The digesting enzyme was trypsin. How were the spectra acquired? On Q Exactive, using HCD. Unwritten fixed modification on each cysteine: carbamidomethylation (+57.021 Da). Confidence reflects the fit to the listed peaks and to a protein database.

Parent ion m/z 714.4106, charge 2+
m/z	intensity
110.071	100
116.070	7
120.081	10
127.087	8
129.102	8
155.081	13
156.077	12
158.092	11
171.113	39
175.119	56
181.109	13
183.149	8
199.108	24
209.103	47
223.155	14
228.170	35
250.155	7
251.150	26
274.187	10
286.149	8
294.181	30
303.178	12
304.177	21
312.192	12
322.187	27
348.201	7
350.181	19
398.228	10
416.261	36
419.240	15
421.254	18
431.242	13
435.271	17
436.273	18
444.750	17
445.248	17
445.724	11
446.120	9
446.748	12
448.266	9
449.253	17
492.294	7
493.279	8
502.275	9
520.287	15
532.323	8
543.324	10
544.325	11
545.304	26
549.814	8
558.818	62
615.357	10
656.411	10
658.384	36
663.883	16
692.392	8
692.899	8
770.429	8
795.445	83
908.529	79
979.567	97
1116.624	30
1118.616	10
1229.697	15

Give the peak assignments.
110.071 immonium H
158.092 y1-NH3
171.113 a2
175.119 y1
181.109 HA-CO internal
199.108 b2
209.103 HA internal
223.155 LH-CO internal
251.150 LH internal
286.149 y3-NH3
294.181 b3-H2O
303.178 y3
312.192 b3
322.187 LHA internal
348.201 PLH internal
398.228 y7²⁺
416.261 y4
419.240 PLHA internal
421.254 a4
431.242 b4-H2O
435.271 LHAL internal
449.253 b4
492.294 a5
493.279 LHIE internal
502.275 b5-H2O
520.287 b5
532.323 PLHAL internal
545.304 y5
549.814 y10-H2O²⁺
558.818 y10²⁺
615.357 y11²⁺
658.384 y6
663.883 y12²⁺
770.429 b7
795.445 y7
908.529 y8
979.567 y9
1116.624 y10

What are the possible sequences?
TPLHALHIELGAR
Probability: 99%

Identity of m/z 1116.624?
m/z: 1116.624 | Ion: y10 | Description: the last 10 residues (HALHIELGAR), charge 1+

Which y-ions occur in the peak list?
y1, y3, y4, y5, y6, y7, y8, y9, y10, y11 and y12.

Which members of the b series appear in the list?
b2, b3, b4, b5 and b7.